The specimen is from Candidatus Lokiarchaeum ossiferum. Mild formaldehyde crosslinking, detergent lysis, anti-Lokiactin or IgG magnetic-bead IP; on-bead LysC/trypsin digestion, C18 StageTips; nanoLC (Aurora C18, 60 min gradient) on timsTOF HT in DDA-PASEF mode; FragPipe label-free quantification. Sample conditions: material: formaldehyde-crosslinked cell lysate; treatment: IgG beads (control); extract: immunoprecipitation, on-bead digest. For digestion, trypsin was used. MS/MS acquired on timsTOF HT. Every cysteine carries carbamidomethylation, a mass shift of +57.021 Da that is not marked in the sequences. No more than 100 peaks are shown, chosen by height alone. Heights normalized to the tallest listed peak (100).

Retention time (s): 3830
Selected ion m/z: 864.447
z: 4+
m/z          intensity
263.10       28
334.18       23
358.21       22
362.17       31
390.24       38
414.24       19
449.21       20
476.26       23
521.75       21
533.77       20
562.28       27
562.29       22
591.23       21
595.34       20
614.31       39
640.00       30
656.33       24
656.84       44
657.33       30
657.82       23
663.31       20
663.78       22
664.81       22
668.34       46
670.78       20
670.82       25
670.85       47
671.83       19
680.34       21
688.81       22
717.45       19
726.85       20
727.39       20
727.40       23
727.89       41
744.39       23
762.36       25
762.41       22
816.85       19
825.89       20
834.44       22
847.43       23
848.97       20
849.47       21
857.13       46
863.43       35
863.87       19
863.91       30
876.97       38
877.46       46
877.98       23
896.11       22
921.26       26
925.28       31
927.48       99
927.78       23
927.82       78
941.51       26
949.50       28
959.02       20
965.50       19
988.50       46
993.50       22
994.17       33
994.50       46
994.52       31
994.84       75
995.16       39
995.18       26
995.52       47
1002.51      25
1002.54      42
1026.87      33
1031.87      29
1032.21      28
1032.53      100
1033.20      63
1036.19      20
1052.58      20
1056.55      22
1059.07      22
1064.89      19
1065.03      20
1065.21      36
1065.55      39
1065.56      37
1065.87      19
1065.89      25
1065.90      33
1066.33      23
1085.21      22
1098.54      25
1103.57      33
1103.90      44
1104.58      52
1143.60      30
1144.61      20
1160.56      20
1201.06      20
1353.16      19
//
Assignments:
390.24	y3
834.44	y7
614.31	y11++
670.85	y12++
727.39	y13++
876.97	y16++
668.34	y18+++
1143.60	y21++
994.17	y27+++
1031.87	y28+++
1064.89	y29+++
362.17	b3
562.29	b5
1103.57	b30+++
949.50	y17-H2O++
993.50	y18-NH3++
334.18	a3
414.24	VISN internal
994.50	y27+++ iso1
994.52	y27+++ iso1
994.84	y27+++ iso2
995.18	y27+++ iso3
1032.21	y28+++ iso1
1103.90	b30+++ iso1
Possible sequences:
- FDVISNPMHQGLLSYGEILLGAQHITDDSRK, 99%
Mods: none | Matched intensity: 26% | From protein: Uncharacterized protein (NEF87_002058, A0ABY6HQJ0) | Protein's organism: Candidatus Lokiarchaeum | Precursor neutral mass: 3453.759 Da